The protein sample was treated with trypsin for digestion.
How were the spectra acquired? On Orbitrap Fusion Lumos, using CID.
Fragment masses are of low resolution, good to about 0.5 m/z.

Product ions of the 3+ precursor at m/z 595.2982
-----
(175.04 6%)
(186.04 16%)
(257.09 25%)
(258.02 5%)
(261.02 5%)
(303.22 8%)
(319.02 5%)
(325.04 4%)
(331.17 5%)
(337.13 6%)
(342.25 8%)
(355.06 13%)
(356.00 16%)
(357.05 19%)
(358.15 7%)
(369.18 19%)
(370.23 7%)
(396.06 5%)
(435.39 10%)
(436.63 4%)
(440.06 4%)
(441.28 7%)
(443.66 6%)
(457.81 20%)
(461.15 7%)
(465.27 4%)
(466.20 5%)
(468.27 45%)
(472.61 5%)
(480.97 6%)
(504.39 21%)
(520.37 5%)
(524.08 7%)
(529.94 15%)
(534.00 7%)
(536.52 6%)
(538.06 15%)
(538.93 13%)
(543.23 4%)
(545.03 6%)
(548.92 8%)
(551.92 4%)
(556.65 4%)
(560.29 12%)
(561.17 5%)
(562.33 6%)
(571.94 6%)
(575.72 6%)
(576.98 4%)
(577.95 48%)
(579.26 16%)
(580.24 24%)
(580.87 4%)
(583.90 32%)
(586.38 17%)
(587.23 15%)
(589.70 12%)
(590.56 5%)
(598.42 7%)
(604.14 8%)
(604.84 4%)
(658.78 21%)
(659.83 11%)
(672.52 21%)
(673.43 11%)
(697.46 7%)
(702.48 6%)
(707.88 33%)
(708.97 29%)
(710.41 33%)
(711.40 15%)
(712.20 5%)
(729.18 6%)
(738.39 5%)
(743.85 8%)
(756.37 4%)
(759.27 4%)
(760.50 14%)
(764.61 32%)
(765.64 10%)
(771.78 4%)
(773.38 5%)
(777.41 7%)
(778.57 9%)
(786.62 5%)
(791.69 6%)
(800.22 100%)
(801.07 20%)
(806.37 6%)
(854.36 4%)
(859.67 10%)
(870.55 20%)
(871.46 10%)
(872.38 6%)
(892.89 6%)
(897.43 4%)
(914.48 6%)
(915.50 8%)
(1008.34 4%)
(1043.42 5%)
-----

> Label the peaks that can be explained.
y14 2+ at 800.22; y4 at 468.27; y12 2+ at 707.88; y6 at 710.41; y13 2+ at 764.61; b3 at 257.09; y5-NH3 at 580.24; b12 2+ at 658.78; y11 2+ at 672.52; y8 2+ at 504.39; b9 2+ at 457.81; y7 at 870.55; y3 at 369.18; b2 at 186.04; y5-H2O at 579.26; b10 2+ at 538.06; y6 iso1 at 711.40; b6-H2O at 560.29; y7 iso1 at 871.46; y10 2+ at 604.14; b8 at 777.41; b5 at 441.28; b9 at 914.48; y1 at 175.04; b6-H2O iso1 at 561.17

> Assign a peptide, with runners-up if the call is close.
GQALAHAQHC[+57.0215]LEVGHR, probability 99%

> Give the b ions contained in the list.
b2, b3, b5, b8, b9, b10 and b12.

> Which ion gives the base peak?
m/z 800.22 is due to y14 2+, that is, the last 14 residues (ALAHAQHCLEVGHR), charge 2+.

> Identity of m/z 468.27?
Peak m/z 468.27 -> y4: the last 4 residues (VGHR), charge 1+.